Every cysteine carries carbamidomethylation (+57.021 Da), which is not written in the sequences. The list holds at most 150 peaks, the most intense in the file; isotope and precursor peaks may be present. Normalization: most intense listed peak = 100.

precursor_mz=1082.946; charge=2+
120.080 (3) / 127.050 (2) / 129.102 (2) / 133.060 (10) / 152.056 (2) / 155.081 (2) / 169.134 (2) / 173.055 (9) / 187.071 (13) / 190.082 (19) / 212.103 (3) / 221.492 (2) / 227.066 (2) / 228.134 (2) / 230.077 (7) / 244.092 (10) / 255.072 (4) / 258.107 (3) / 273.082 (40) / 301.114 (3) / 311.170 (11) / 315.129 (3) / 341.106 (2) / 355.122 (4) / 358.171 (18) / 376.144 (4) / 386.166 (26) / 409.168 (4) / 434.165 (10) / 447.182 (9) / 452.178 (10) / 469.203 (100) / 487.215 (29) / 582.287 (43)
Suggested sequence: [+43.0058]-DNLTLWTSDQQDEEAGEGN
P(correct): 40%
Measured neutral mass: 2163.877 Da
Assignments: 133.06 y1+; 190.08 y2+; 376.14 y4+; 447.18 y5+; 273.08 b2+; 386.17 b3+; 487.22 b4+; 173.06 y2-NH3+; 301.11 y3-H2O+; 255.07 b2-H2O+; 469.20 b4-H2O+; 582.29 b5-H2O+; 358.17 a3+; 187.07 internal GE; 228.13 internal NL; 244.09 internal DQ; 258.11 internal EAG; 315.13 internal AGEG

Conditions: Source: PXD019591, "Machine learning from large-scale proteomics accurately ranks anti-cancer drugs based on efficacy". In terms of species, the sample is from Homo sapiens. The sample: material: cancer cell line. enzyme=trypsin. Instrument: Q Exactive Plus.